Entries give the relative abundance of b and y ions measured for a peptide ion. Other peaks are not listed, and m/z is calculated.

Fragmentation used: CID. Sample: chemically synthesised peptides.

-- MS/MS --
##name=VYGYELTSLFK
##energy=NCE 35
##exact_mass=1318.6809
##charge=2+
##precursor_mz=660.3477
#Peak m/z	Rel. Int.	Ion
263.1390	180	b2+
294.1812	40	y2+
320.1605	80	b3+
407.2653	30	y3+
483.2238	50	b4+
494.2973	130	y4+
595.3450	160	y5+
610.8135	180	y10++
612.2664	70	b5+
708.4291	180	y6+
725.3505	60	b6+
826.3981	30	b7+
837.4716	330	y7+
1000.5350	100	y8+
1026.5143	30	b9+
1057.5564	1000	y9+
1173.5826	30	b10+
1220.6198	60	y10+

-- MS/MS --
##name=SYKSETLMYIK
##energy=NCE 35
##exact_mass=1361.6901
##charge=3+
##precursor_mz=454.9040
#Peak m/z	Rel. Int.	Ion
147.1128	20	y1+
212.1337	10	y3++
251.1026	40	b2+
260.1969	30	y2+
277.6540	90	y4++
298.1397	30	b5++
334.1960	190	y5++
348.6636	150	b6++
379.1976	80	b3+
384.7198	60	y6++
405.2056	160	b7++
423.2602	270	y3+
449.2411	1000	y7++
466.2296	10	b4+
470.7259	40	b8++
552.2575	60	b9++
554.3007	650	y4+
556.8046	250	y9++
595.2722	90	b5+
608.7996	230	b10++
638.3363	20	y10++
667.3848	140	y5+
696.3199	220	b6+
768.4324	20	y6+
809.4039	110	b7+
1103.5078	10	b9+

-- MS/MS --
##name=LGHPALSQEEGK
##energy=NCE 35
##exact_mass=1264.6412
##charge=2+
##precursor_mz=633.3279
#Peak m/z	Rel. Int.	Ion
204.1343	20	y2+
308.1717	320	b3+
333.1768	20	y3+
462.2195	10	y4+
476.2616	30	b5+
479.7456	70	y9++
548.2751	510	y10++
576.7858	50	y11++
589.3456	70	b6+
590.2780	40	y5+
676.3777	10	b7+
677.3101	100	y6+
790.3941	60	y7+
804.4363	10	b8+
861.4312	90	y8+
933.4789	40	b9+
958.4840	1000	y9+
1062.5215	60	b10+
1119.5430	20	b11+